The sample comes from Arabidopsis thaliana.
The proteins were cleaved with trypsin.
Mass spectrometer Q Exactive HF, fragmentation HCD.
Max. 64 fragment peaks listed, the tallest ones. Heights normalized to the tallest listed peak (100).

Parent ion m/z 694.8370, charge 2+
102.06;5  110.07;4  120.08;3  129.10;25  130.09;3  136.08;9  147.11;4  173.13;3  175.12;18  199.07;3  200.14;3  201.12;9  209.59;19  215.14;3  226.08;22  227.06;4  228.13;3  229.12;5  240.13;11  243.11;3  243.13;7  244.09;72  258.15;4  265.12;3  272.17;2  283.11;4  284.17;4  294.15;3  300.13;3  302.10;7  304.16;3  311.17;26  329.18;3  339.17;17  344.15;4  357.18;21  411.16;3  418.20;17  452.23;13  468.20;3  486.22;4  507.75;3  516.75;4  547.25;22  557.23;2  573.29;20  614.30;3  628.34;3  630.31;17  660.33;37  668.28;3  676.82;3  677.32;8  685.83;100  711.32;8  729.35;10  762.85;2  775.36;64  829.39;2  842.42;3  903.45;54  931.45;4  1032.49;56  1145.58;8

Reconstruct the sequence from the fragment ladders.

A precursor at m/z 694.8370 with charge 2+ means a neutral mass of 1387.659 Da.

Start at 19.018 (water plus a proton) and follow the y series from the C-terminus:
y1 175.12: +156.10 = R
y2 304.16: +129.04 = E
y3 418.20: +114.04 = N
y4 547.25: +129.05 = E
y5 660.33: +113.08 = L/I
y6 775.36: +115.03 = D
y7 903.45: +128.09 = K
y8 1032.49: +129.04 = E
y9 1145.58: +113.09 = L/I
Remainder from the last y ion to MH+: 243.09 = a mass that would fit D + Q, or E + N, or G + W

Stepping through the b ions from the N-terminus, beginning from a proton (1.007):
b2 244.09: +243.08 = a mass that would fit D + Q, or E + N, or G + W
b3 357.18: +113.09 = L/I
b4 486.22: +129.04 = E
b6 729.35: +243.13 = a mass that would fit D + K, or R + S
b7 842.42: +113.07 = L/I

So far the sequence reads <243.08>LEKDLENER, with masses in place of the unread parts. L is written for L/I.

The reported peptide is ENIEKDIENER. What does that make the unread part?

- EN: calculated 243.086, observed 243.08
Its calculated mass is 1387.658 Da, and the precursor gives 1387.659.

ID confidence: 0.99
Peaks accounted for: 175.12: y1; 304.16: y2; 418.20: y3; 547.25: y4; 660.33: y5; 775.36: y6; 903.45: y7; 452.23: y7 2+; 1032.49: y8; 516.75: y8 2+; 1145.58: y9; 573.29: y9 2+; 630.31: y10 2+; 244.09: b2; 357.18: b3; 486.22: b4; 729.35: b6; 842.42: b7; 507.75: y8-H2O 2+; 226.08: b2-H2O; 227.06: b2-NH3; 339.17: b3-H2O; 711.32: b6-H2O; 102.06: a1; 329.18: a3; 685.83: parent-H2O 2+; 200.14: NI-CO internal; 201.12: DI-CO internal; 215.14: IE-CO internal; 228.13: NI internal; 229.12: DI internal; 240.13: EK-H2O internal; 243.13: IE internal; 258.15: EK internal